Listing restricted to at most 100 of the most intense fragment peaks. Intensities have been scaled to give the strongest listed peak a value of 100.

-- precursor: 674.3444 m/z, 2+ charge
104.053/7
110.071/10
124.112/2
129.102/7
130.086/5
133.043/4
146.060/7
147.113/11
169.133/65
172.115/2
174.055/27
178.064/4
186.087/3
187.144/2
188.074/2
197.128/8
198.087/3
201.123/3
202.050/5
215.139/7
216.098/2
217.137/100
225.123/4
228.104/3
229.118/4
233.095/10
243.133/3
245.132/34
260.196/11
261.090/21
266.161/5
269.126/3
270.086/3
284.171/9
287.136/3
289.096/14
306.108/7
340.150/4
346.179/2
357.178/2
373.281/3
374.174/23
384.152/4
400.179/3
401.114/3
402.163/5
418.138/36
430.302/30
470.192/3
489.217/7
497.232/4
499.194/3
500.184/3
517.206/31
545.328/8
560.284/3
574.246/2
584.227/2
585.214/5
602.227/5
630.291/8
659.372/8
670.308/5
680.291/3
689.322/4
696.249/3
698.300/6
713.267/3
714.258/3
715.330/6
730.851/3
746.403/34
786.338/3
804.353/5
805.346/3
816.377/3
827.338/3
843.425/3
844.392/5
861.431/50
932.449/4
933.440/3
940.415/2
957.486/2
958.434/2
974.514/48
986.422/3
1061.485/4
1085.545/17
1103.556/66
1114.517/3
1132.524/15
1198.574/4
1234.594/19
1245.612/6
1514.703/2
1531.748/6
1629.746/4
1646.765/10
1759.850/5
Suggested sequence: IMELDSNDGLLK
Match confidence: firm
Modified residues: none | Precursor mass error: -0.7 ppm | Measured neutral mass: 1346.674 Da | Order not fixed by the main ion series: none
Labelled peaks: 147.11 [y1+]; 260.20 [y2+]; 373.28 [y3+]; 430.30 [y4+]; 545.33 [y5+]; 659.37 [y6+]; 746.40 [y7+]; 861.43 [y8+]; 974.51 [y9+]; 1103.56 [y10+]; 1234.59 [y11+]; 245.13 [b2+]; 374.17 [b3+]; 689.32 [b6+]; 129.10 [y1-H2O+]; 130.09 [y1-NH3+]; 843.43 [y8-H2O+]; 957.49 [y9-NH3+]; 1085.55 [y10-H2O+]; 786.34 [b7-NH3+]; 217.14 [a2+]; 346.18 [a3+]; 201.12 [LD-CO internal]; 215.14 [EL-CO internal]; 225.12 [EL-H2O internal]; 229.12 [LD internal]; 233.10 [ME-CO internal]; 243.13 [EL internal]; 261.09 [ME internal]; 104.05 [Imm-M]

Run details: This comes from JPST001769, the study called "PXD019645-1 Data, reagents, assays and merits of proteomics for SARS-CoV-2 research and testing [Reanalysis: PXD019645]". The proteins underwent trypsin digestion. The peptides were measured on Orbitrap Fusion Lumos.